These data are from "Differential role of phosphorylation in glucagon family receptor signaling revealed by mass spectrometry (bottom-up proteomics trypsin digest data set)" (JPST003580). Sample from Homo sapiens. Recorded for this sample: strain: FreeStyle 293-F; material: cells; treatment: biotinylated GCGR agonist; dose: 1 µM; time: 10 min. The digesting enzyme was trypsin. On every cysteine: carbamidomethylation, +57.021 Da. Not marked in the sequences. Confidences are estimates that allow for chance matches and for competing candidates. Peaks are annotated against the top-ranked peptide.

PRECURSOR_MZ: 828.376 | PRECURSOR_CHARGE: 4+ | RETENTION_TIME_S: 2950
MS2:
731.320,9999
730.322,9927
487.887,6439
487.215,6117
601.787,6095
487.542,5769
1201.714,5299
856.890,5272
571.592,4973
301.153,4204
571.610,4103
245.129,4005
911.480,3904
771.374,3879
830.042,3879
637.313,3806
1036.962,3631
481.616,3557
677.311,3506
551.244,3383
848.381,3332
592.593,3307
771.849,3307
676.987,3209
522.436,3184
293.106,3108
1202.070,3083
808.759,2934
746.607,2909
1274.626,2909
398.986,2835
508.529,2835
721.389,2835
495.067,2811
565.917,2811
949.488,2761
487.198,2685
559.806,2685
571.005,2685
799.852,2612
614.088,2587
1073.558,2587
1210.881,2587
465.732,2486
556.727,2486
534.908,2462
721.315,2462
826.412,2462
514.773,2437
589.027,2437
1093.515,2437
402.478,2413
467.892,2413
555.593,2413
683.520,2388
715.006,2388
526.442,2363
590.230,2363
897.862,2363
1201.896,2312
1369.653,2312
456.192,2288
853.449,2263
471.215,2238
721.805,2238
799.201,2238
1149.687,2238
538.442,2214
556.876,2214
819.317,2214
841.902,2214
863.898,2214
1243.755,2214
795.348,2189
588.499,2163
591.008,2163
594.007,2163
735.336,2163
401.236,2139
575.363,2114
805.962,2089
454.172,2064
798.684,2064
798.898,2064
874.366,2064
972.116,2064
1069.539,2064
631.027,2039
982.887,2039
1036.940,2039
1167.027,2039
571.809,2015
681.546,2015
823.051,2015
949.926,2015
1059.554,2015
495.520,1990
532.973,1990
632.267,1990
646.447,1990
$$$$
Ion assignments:
y7 795.348
b2 245.129
b10 853.449
b12 1073.558
b15-H2O 1369.653
Assignment: FPPLGGGGGIGYEANPGVPPATMSGSM[+15.9949]MGSDMVR [0.30] / FPPLGGGGGIGYEANPGVPPATM[+15.9949]SGSMMGSDMVR [0.25]